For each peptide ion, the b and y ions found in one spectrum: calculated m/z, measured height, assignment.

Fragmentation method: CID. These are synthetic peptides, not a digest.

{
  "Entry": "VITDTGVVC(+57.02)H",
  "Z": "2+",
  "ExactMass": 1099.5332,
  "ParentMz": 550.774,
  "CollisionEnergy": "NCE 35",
  "peaks": {"156.077": [3, "y1"],"213.160": [23, "b2"],"314.207": [6, "b3"],"316.107": [5, "y2"],"415.176": [22, "y3"],"429.234": [5, "b4"],"444.698": [14, "y8(2+)"],"501.240": [8, "y9(2+)"],"514.244": [11, "y4"],"530.282": [15, "b5"],"571.266": [18, "y5"],"587.304": [2, "b6"],"672.313": [13, "y6"],"686.372": [15, "b7"],"785.440": [6, "b8"],"787.340": [11, "y7"],"888.388": [100, "y8"],"945.471": [5, "b9"]}
}

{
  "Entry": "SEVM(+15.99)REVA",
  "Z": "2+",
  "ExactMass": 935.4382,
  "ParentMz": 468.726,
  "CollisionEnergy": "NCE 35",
  "peaks": {"189.123": [6, "y2"],"217.082": [10, "b2"],"316.150": [4, "b3"],"360.689": [12, "y6(2+)"],"374.668": [9, "b6(2+)"],"424.203": [100, "b7(2+)"],"425.210": [2, "y7(2+)"],"463.186": [2, "b4"],"474.267": [2, "y4"],"619.287": [2, "b5"],"621.302": [7, "y5"],"720.371": [14, "y6"],"748.329": [15, "b6"],"847.398": [2, "b7"]}
}

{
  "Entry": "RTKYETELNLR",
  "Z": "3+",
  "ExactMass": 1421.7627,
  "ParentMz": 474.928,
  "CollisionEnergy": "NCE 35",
  "peaks": {"175.119": [9, "y1"],"201.627": [2, "y3(2+)"],"258.156": [9, "b2"],"275.161": [11, "b4(2+)"],"288.203": [11, "y2"],"339.682": [20, "b5(2+)"],"373.214": [7, "y6(2+)"],"386.251": [23, "b3"],"390.206": [14, "b6(2+)"],"402.246": [55, "y3"],"437.735": [2, "y7(2+)"],"454.727": [30, "b7(2+)"],"511.269": [7, "b8(2+)"],"515.330": [100, "y4"],"549.314": [16, "b4"],"568.291": [5, "b9(2+)"],"624.833": [2, "b10(2+)"],"633.838": [5, "y10(2+)"],"644.373": [55, "y5"],"678.357": [25, "b5"],"745.420": [57, "y6"],"874.463": [9, "y7"]}
}

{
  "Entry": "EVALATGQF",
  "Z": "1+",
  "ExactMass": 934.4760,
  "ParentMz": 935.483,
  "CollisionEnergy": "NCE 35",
  "peaks": {"294.145": [2, "y2"],"300.155": [3, "b3"],"351.166": [2, "y3"],"413.239": [6, "b4"],"452.214": [25, "y4"],"484.277": [24, "b5"],"523.251": [36, "y5"],"585.324": [28, "b6"],"636.335": [38, "y6"],"642.346": [19, "b7"],"707.372": [37, "y7"],"770.404": [100, "b8"]}
}

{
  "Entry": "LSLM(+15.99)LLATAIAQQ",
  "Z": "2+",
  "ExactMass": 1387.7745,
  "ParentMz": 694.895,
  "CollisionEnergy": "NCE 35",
  "peaks": {"275.135": [8, "y2"],"314.207": [4, "b3"],"346.172": [21, "y3"],"459.256": [22, "y4"],"461.243": [12, "b4"],"530.293": [29, "y5"],"574.327": [23, "b5"],"631.341": [100, "y6"],"687.411": [29, "b6"],"702.378": [11, "y7"],"758.448": [67, "b7"],"815.462": [24, "y8"],"859.496": [22, "b8"],"928.546": [6, "y9"],"930.533": [17, "b9"],"1043.617": [40, "b10"],"1075.582": [2, "y10"],"1114.654": [15, "b11"],"1242.713": [31, "b12"]}
}

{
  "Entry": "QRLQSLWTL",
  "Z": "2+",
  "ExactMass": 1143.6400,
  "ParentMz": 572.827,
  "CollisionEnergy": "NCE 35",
  "peaks": {"233.150": [29, "y2"],"285.167": [4, "b2"],"398.251": [2, "b3"],"419.229": [23, "y3"],"456.756": [16, "b7(2+)"],"507.280": [100, "b8(2+)"],"508.798": [3, "y8(2+)"],"526.310": [16, "b4"],"532.313": [3, "y4"],"613.342": [6, "b5"],"619.345": [7, "y5"],"726.426": [38, "b6"],"747.404": [1, "y6"],"860.488": [4, "y7"],"912.505": [55, "b7"],"1013.553": [2, "b8"]}
}

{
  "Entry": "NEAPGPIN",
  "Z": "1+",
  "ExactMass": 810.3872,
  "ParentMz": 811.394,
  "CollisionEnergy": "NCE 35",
  "peaks": {"343.198": [4, "y3"],"400.219": [2, "y4"],"497.272": [100, "y5"],"568.309": [17, "y6"],"679.341": [11, "b7"]}
}

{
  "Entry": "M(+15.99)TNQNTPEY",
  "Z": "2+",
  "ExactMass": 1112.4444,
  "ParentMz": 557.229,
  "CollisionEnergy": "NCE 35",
  "peaks": {"182.081": [8, "y1"],"311.124": [1, "y2"],"363.133": [1, "b3"],"408.177": [100, "y3"],"491.192": [5, "b4"],"509.224": [14, "y4"],"605.235": [17, "b5"],"623.267": [3, "y5"],"706.282": [88, "b6"],"803.335": [3, "b7"],"932.378": [25, "b8"]}
}

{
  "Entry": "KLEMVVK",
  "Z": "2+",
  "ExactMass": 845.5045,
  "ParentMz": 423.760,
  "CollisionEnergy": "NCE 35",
  "peaks": {"147.113": [14, "y1"],"242.186": [3, "b2"],"246.181": [8, "y2"],"345.250": [2, "y3"],"359.712": [1, "y6(2+)"],"371.229": [2, "b3"],"476.290": [10, "y4"],"502.269": [2, "b4"],"601.338": [11, "b5"],"605.333": [48, "y5"],"700.406": [31, "b6"],"718.417": [100, "y6"]}
}

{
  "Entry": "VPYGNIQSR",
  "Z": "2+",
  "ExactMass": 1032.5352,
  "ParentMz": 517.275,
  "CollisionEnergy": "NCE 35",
  "peaks": {"197.128": [3, "b2"],"262.151": [2, "y2"],"360.192": [2, "b3"],"390.210": [5, "y3"],"419.214": [8, "y7(2+)"],"467.741": [100, "y8(2+)"],"503.294": [3, "y4"],"617.337": [3, "y5"],"674.358": [13, "y6"],"837.421": [17, "y7"],"934.474": [3, "y8"]}
}

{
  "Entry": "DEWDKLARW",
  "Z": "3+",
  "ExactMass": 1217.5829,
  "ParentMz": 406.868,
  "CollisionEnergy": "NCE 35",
  "peaks": {"181.103": [6, "y2(2+)"],"205.097": [3, "y1"],"245.077": [23, "b2"],"337.211": [2, "y5(2+)"],"337.643": [2, "b5(2+)"],"361.198": [5, "y2"],"394.724": [16, "y6(2+)"],"431.156": [2, "b3"],"432.235": [16, "y3"],"487.764": [100, "y7(2+)"],"507.754": [3, "b8(2+)"],"545.319": [6, "y4"],"546.183": [3, "b4"],"552.285": [6, "y8(2+)"],"674.278": [3, "b5"]}
}

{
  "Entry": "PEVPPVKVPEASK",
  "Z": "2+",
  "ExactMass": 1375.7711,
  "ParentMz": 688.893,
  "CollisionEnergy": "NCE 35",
  "peaks": {"227.103": [23, "b2"],"234.145": [2, "y2"],"305.182": [5, "y3"],"326.171": [23, "b3"],"379.724": [5, "y7(2+)"],"423.224": [3, "b4"],"472.284": [3, "b9(2+)"],"477.785": [3, "y9(2+)"],"526.311": [100, "y10(2+)"],"531.277": [12, "y5"],"572.324": [2, "b11(2+)"],"575.845": [57, "y11(2+)"],"615.840": [5, "b12(2+)"],"619.345": [4, "b6"],"630.346": [6, "y6"],"640.366": [2, "y12(2+)"],"747.440": [5, "b7"],"758.441": [4, "y7"],"846.508": [7, "b8"],"954.562": [15, "y9"],"1051.615": [69, "y10"],"1072.604": [9, "b10"],"1143.641": [2, "b11"],"1150.683": [3, "y11"],"1230.673": [2, "b12"]}
}